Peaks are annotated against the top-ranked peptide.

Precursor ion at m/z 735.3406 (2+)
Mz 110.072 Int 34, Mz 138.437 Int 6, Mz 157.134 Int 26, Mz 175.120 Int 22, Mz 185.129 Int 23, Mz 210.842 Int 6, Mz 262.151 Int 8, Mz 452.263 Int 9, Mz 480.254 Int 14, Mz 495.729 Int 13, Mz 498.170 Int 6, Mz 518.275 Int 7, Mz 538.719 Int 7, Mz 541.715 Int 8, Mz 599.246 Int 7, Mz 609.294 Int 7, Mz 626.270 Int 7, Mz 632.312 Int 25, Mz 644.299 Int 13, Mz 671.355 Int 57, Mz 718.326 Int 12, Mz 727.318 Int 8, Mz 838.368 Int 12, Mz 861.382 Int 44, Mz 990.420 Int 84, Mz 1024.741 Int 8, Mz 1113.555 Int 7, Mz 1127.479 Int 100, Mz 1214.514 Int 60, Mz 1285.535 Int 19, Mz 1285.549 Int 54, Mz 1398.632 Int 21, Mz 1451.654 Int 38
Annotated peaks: 175.120: y1 +R | 262.151: y2 +S | 518.275: y4 +QQ | 632.312: y5 +N | 861.382: y7 +ND | 990.420: y8 +E | 1127.479: y9 +H | 1214.514: y10 +S | 1285.549: y11 +A | 1398.632: y12 +L | 185.129: b2 +AL | 480.254: b5 +ASH | 609.294: b6 +E | 838.368: b8 +ND | 599.246: y10-NH3++ | 157.134: a2 | 452.263: a5 | 110.072: immonium H
Candidate: ALASHENDNQQSR
How sure: about even, 55%
Lower-ranked matches: AIASHENDNQQSR, about even, 45%
Precursor neutral mass: 1468.667 Da

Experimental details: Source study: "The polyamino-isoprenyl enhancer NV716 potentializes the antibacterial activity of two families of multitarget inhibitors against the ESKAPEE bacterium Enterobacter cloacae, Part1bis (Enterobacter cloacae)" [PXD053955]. Organism(s): Enterobacter cloacae. Recorded for this sample: strain: ATCC 23355; material: cell lysate; extract: streptavidin enrichment of click-labelled proteins. Protease used: trypsin. Source instrument: Q Exactive Plus. Peaks come from MaxQuant's processed lists, in which most multiply charged fragments are given as 1+.